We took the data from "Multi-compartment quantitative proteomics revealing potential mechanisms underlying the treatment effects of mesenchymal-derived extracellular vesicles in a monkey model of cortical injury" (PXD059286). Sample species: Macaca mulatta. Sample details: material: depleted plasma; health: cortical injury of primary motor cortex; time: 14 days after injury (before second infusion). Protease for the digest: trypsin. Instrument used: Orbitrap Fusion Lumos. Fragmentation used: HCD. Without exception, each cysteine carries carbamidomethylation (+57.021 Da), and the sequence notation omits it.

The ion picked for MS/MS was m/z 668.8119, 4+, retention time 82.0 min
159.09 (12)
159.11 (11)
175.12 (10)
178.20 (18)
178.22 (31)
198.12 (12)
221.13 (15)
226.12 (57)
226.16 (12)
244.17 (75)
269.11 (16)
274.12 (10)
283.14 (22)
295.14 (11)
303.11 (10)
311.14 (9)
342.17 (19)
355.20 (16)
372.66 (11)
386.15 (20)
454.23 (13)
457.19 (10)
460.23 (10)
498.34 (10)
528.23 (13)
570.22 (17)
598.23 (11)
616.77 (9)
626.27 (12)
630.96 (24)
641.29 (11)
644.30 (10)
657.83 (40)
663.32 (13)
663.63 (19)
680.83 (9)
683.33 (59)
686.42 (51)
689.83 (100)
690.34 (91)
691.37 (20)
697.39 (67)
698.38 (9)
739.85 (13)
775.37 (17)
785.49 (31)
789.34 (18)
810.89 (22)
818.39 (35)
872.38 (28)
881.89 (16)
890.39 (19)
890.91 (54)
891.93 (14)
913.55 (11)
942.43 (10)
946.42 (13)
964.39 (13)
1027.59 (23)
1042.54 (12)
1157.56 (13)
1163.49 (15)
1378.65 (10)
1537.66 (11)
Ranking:
1. MHSVNGYTFGSLPGLSM(ox)CAEDRVK - very likely
Modified residues: oxidation on M17
Monoisotopic mass: 2671.2193 Da
Precursor mass error: -0.3 ppm
Matched intensity: 25%
Fragment matches: y(12)(2+) at 689.83, y(12)-CH4SO(2+) at 657.83, y(15)(2+) at 818.39, b(8)-H2O at 872.38, b(8) at 890.39, b(7) at 789.34, internal GSLP at 355.20, b(2) at 269.11, b(11)-H2O at 1163.49, y(16)(2+) at 891.93, b(6) at 626.27, y(11)(2+) at 641.29, y(12) at 1378.65, y(12)(3+) at 460.23, y(12)-H2O(2+) at 680.83